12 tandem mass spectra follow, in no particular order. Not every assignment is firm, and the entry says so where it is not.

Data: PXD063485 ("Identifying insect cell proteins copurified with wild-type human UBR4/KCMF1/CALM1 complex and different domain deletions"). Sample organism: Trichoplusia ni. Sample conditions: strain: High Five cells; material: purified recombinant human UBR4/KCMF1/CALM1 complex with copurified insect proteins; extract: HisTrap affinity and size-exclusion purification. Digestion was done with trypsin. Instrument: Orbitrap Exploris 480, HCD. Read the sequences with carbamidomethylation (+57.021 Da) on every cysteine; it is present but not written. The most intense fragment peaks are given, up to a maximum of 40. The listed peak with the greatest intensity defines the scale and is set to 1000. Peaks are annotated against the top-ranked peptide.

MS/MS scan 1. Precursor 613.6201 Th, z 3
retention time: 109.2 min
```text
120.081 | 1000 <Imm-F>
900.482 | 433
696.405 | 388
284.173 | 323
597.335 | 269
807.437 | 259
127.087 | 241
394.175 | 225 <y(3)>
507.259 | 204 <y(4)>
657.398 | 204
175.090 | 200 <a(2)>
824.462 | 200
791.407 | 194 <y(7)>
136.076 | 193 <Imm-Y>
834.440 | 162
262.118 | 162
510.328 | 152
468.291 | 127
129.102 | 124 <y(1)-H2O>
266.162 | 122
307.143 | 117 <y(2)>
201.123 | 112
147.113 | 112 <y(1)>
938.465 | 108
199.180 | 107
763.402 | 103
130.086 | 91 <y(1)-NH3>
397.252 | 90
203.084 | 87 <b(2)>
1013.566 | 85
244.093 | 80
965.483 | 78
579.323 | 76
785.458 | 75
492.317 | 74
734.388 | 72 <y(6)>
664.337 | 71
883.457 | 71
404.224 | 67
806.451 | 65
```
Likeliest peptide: AMYDTFTAFGNILSCK
Confidence in the match: confident, 99%
Taxon: Trichoplusia ni

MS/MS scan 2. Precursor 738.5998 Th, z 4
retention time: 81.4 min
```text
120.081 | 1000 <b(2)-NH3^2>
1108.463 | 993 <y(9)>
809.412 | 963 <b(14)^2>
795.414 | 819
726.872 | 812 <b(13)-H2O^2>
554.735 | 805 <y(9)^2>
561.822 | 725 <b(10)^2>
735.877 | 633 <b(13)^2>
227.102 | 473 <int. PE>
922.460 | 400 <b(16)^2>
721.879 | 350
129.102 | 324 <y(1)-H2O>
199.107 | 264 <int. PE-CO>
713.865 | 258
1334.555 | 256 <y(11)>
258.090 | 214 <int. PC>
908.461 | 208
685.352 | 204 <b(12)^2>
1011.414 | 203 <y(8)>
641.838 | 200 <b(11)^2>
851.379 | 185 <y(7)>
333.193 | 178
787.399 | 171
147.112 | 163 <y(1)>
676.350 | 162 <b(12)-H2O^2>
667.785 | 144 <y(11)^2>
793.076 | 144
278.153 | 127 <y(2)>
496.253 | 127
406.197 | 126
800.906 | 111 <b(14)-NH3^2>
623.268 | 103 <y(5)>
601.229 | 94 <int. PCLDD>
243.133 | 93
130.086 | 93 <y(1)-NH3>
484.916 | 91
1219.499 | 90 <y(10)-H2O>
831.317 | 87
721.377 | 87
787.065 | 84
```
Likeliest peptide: VRGSRPQLLDCSTFPEPCLDDTEMK
Confidence in the match: probable, 90%
Taxon: Trichoplusia ni

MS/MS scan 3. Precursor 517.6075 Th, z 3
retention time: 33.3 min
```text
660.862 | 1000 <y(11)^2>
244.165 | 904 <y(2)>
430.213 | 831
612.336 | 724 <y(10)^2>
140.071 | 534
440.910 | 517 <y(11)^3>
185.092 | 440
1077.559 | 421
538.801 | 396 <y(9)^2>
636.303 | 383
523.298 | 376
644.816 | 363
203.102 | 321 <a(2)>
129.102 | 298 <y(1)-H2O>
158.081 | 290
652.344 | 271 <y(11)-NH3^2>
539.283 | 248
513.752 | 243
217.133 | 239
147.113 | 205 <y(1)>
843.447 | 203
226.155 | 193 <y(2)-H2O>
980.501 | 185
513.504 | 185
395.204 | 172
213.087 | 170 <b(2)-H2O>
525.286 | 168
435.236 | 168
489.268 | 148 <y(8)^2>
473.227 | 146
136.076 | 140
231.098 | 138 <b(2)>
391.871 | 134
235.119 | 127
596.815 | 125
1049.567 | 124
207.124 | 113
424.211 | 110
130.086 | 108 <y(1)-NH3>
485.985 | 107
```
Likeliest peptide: ETPFVRQNTPHPK
Confidence in the match: confident, 99%
Taxon: Trichoplusia ni

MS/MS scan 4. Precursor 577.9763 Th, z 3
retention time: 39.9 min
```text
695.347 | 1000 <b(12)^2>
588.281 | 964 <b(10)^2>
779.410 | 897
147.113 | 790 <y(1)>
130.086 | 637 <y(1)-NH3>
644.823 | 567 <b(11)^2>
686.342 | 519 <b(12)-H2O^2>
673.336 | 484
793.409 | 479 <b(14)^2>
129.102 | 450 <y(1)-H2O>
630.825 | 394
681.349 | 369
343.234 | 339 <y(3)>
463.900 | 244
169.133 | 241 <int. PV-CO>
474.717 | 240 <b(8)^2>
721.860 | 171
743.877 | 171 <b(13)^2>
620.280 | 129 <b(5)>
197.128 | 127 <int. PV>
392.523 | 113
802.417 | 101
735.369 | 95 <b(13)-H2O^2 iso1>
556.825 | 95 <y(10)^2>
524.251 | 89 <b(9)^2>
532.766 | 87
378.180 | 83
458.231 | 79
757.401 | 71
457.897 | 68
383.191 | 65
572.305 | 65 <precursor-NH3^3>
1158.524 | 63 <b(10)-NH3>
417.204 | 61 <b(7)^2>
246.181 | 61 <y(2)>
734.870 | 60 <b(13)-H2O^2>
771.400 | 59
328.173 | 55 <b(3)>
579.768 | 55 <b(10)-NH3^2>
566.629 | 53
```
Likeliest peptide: GNRYEGRDVQITPVK
Confidence in the match: confident, 99%
Taxon: Trichoplusia ni

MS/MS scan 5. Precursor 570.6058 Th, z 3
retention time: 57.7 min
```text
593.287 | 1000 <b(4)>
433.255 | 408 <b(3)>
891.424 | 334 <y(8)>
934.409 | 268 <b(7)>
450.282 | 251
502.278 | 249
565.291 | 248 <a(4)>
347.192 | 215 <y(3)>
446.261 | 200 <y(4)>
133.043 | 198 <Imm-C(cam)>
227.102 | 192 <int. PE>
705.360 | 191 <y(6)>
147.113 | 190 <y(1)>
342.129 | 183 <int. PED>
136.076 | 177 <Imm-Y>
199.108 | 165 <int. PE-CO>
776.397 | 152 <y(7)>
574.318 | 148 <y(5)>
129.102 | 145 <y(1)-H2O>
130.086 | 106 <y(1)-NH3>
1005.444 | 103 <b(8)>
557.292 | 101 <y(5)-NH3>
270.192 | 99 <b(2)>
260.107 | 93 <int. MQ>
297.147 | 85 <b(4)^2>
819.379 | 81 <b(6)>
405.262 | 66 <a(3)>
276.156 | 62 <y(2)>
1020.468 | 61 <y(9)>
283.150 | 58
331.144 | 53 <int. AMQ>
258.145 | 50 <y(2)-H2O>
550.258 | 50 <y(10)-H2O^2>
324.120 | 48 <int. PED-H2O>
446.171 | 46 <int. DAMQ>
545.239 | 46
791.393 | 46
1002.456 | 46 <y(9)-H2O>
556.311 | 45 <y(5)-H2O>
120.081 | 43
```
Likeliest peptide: RIYCPEDAMQVAEK
Confidence in the match: confident, 99%
Taxon: Trichoplusia ni

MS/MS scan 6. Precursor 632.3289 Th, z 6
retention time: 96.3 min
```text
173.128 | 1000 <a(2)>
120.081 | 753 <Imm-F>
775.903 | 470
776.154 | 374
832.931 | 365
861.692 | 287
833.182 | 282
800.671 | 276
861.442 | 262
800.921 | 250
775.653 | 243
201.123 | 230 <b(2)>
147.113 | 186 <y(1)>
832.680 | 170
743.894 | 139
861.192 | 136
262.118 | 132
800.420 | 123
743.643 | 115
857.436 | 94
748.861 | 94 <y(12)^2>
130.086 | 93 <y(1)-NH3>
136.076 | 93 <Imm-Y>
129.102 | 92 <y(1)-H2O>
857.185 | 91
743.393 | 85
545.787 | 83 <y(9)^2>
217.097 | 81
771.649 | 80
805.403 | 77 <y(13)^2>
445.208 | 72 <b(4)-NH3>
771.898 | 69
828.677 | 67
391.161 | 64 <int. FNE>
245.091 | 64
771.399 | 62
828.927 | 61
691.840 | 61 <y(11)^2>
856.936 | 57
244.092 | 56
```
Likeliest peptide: SLFNEVEAAFAARRQGPHVVINYEMQSRQEAIK
Confidence in the match: possible, 60%

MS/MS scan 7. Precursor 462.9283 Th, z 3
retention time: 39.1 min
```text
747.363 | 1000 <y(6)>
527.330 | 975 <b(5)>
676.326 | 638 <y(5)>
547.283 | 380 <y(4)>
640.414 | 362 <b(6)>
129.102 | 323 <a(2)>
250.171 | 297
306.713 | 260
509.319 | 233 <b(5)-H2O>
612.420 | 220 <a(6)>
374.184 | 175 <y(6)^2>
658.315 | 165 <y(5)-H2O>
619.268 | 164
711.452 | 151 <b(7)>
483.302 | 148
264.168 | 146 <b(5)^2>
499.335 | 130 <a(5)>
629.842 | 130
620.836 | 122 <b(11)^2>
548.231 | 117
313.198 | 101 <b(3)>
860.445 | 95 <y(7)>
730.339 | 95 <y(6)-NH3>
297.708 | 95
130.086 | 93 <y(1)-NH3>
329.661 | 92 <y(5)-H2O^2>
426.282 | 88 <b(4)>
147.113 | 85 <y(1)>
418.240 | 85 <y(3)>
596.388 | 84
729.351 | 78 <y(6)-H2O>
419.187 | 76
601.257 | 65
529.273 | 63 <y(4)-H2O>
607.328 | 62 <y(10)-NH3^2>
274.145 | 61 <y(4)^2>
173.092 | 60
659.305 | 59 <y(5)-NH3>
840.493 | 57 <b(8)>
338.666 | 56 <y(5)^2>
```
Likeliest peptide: GVRLTIAEERDK
Confidence in the match: confident, 99%
Taxon: Trichoplusia ni

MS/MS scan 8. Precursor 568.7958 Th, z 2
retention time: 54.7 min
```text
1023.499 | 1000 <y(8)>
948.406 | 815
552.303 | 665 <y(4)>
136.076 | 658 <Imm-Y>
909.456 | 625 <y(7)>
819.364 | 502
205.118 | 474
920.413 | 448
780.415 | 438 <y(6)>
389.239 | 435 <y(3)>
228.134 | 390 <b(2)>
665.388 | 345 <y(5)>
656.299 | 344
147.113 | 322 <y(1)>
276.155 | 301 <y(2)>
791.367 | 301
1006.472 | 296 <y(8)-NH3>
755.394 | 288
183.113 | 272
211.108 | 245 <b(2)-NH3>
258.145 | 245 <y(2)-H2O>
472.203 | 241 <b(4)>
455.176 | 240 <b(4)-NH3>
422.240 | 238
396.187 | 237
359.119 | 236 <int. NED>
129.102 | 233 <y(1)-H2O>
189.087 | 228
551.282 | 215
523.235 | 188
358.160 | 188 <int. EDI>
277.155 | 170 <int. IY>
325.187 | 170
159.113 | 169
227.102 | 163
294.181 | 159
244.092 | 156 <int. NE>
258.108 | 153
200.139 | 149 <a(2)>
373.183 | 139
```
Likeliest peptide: INEDIYLEK
Confidence in the match: confident, 99%
Taxon: Trichoplusia ni

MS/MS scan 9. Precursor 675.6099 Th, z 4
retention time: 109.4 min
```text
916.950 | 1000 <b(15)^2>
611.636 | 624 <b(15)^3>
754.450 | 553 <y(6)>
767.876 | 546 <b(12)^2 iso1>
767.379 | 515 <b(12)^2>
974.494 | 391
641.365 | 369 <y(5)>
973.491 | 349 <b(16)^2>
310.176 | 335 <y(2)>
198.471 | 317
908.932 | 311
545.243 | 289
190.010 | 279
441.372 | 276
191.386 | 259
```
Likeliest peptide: KYEELRNRNTDNLADIIALFYK
Confidence in the match: possible, 60%

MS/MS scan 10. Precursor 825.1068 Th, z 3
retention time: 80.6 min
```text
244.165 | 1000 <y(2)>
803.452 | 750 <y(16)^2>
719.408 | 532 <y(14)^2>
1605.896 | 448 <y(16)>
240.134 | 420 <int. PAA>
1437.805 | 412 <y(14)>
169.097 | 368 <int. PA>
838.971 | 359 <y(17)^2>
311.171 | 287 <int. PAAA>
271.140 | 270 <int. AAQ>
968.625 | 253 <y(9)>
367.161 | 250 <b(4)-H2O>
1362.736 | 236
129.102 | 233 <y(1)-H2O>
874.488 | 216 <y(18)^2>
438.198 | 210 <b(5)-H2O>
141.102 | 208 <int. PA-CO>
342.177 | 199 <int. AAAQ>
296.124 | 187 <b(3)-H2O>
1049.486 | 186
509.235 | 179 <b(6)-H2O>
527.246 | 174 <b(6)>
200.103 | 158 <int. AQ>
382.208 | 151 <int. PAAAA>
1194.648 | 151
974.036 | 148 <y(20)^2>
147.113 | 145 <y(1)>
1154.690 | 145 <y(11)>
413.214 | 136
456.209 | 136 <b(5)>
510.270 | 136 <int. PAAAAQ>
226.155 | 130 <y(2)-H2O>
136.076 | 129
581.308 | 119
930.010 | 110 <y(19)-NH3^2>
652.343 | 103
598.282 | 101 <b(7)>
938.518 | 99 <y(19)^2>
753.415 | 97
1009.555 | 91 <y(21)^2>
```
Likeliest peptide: ESPAAAAQAAPAPADADGALRITIPK
Confidence in the match: probable, 90%
Taxon: Trichoplusia ni

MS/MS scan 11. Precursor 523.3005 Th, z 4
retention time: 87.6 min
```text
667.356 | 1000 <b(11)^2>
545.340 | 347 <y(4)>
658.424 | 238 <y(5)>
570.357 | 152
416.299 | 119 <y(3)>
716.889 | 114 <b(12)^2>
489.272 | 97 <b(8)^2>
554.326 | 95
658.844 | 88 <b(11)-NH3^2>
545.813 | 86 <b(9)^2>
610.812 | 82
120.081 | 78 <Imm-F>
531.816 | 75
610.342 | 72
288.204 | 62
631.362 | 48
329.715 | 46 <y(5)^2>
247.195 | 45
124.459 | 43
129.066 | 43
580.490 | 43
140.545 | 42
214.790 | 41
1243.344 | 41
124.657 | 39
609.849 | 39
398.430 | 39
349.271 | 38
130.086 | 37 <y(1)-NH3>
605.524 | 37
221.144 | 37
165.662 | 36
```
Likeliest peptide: ISSRVRFMLQDVIELRK
Confidence in the match: probable, 90%
Taxon: Trichoplusia ni

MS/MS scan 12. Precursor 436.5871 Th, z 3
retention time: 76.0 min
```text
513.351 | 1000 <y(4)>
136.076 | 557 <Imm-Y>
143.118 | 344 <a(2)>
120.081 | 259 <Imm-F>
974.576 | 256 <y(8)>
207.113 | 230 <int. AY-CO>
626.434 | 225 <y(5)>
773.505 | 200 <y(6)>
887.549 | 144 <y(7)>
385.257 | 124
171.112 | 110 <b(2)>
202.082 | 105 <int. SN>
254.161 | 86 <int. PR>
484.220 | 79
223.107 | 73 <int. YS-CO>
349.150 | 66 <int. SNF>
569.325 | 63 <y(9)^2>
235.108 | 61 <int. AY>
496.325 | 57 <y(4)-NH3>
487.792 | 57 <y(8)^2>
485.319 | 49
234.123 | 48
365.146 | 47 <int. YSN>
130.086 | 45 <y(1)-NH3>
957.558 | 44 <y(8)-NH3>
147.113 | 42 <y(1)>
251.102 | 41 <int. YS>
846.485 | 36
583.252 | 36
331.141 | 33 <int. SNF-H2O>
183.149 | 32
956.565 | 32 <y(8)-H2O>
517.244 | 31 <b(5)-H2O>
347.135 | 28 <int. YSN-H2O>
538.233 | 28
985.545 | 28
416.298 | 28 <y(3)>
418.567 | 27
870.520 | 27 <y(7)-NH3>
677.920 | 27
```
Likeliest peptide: VAYSNFIPRIK
Confidence in the match: confident, 99%
Taxon: Trichoplusia ni